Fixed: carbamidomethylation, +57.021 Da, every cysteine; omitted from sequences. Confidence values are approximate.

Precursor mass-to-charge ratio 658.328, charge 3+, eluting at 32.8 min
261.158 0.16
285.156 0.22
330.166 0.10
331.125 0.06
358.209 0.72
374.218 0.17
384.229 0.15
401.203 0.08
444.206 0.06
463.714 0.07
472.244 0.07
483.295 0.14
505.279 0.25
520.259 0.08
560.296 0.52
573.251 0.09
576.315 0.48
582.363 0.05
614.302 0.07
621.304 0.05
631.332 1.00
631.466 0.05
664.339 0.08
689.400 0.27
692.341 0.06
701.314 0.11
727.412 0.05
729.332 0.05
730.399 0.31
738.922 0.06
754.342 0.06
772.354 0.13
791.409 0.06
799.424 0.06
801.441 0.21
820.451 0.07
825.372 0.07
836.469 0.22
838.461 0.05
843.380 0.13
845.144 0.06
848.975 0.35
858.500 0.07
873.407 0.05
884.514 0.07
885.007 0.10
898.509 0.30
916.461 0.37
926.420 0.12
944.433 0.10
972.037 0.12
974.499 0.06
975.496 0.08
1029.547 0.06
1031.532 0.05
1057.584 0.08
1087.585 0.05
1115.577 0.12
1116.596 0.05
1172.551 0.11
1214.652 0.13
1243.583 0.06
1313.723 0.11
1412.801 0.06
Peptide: ASGDLEGAAATLDAVAWQAR
How sure: firm, 99%
Mods: none
Molecular formula: C84H133N25O30
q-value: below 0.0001
Protein's organism: Myxococcus xanthus
Neutral mass: 1971.962 Da
Assignments:
261.158 0.16 = unknown
285.156 0.22 = unknown
330.166 0.10 = internal TLD
331.125 0.06 = b4
358.209 0.72 = unknown
374.218 0.17 = y3
384.229 0.15 = unknown
401.203 0.08 = internal ATLD
444.206 0.06 = b5
463.714 0.07 = unknown
472.244 0.07 = unknown
483.295 0.14 = unknown
505.279 0.25 = unknown
520.259 0.08 = unknown
560.296 0.52 = y4
573.251 0.09 = b6
576.315 0.48 = unknown
582.363 0.05 = unknown
614.302 0.07 = y5-17
621.304 0.05 = unknown
631.332 1.00 = y5
631.466 0.05 = unknown
664.339 0.08 = unknown
689.400 0.27 = unknown
692.341 0.06 = unknown
701.314 0.11 = b8
727.412 0.05 = unknown
729.332 0.05 = unknown
730.399 0.31 = y6
738.922 0.06 = unknown
754.342 0.06 = b9-18
772.354 0.13 = b9
791.409 0.06 = unknown
799.424 0.06 = unknown
801.441 0.21 = y7
820.451 0.07 = unknown
825.372 0.07 = b10-18
836.469 0.22 = unknown
838.461 0.05 = unknown
843.380 0.13 = b10
845.144 0.06 = unknown
848.975 0.35 = unknown
858.500 0.07 = unknown
873.407 0.05 = unknown
884.514 0.07 = unknown
885.007 0.10 = unknown
898.509 0.30 = unknown
916.461 0.37 = y8
926.420 0.12 = b11-18
944.433 0.10 = b11
972.037 0.12 = unknown
974.499 0.06 = unknown
975.496 0.08 = unknown
1029.547 0.06 = y9
1031.532 0.05 = unknown
1057.584 0.08 = unknown
1087.585 0.05 = unknown
1115.577 0.12 = unknown
1116.596 0.05 = unknown
1172.551 0.11 = b13
1214.652 0.13 = unknown
1243.583 0.06 = b14
1313.723 0.11 = unknown
1412.801 0.06 = unknown

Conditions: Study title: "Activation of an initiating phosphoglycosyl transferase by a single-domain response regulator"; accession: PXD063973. Sample source (organism): Myxococcus xanthus DK 1622. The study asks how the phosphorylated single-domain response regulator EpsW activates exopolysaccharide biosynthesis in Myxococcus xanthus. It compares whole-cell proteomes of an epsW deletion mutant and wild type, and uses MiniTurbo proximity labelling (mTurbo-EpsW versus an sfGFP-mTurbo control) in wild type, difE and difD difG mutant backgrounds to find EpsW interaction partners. Conditions of this sample: strain: DK1622 background; material: cells. Peptides were generated by digestion with trypsin. Instrument: Orbitrap Exploris 480 (fragmentation by HCD).